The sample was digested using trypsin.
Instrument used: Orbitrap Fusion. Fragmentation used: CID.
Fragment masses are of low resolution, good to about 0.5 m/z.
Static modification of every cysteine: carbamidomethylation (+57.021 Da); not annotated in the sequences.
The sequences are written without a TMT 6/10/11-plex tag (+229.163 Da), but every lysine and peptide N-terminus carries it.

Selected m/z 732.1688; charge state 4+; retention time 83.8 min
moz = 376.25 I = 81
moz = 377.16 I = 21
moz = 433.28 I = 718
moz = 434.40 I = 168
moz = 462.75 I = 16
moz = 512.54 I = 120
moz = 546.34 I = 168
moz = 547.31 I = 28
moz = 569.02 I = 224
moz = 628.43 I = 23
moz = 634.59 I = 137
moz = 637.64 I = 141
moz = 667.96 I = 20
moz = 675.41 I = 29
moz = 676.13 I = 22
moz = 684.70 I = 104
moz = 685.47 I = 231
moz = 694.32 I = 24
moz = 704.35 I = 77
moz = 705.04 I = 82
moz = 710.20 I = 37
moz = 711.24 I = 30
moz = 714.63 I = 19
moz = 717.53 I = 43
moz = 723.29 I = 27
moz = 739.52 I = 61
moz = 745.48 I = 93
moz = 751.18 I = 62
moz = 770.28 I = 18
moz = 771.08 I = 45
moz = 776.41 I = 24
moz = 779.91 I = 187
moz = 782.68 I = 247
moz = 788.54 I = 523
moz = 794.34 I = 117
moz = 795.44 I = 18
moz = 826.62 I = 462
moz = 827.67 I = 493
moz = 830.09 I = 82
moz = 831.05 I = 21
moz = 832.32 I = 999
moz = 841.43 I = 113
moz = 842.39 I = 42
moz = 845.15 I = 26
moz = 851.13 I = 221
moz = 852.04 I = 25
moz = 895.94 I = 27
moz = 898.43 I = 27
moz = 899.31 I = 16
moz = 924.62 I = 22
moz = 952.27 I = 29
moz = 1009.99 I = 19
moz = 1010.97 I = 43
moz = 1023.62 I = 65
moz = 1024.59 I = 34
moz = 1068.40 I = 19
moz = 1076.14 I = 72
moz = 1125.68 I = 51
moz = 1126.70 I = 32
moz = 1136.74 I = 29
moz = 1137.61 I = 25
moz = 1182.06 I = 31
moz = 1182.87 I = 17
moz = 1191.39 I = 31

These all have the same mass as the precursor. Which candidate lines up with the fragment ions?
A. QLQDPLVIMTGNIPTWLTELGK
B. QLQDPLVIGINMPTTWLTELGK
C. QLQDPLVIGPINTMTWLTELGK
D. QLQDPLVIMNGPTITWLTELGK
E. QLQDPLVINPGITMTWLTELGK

The answer is A, QLQDPLVIMTGNIPTWLTELGK.

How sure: 0.99
Fragment annotation: 376.25 (y1) | 377.16 (y1 M+1) | 433.28 (y2) | 434.40 (y2 M+1) | 512.54 (b7^2) | 546.34 (y3) | 547.31 (y3 M+1) | 569.02 (b8^2) | 634.59 (b9^2) | 637.64 (y9^2) | 675.41 (y4) | 751.18 (y11^2) | 776.41 (y5) | 779.91 (y12^2) | 794.34 (b5-NH3) | 795.44 (b5-NH3 M+1) | 826.62 (b13^2) | 830.09 (y13^2) | 924.62 (b6) | 952.27 (y15^2) | 1023.62 (b7) | 1024.59 (b7 M+1) | 1136.74 (b8) | 1137.61 (b8 M+1)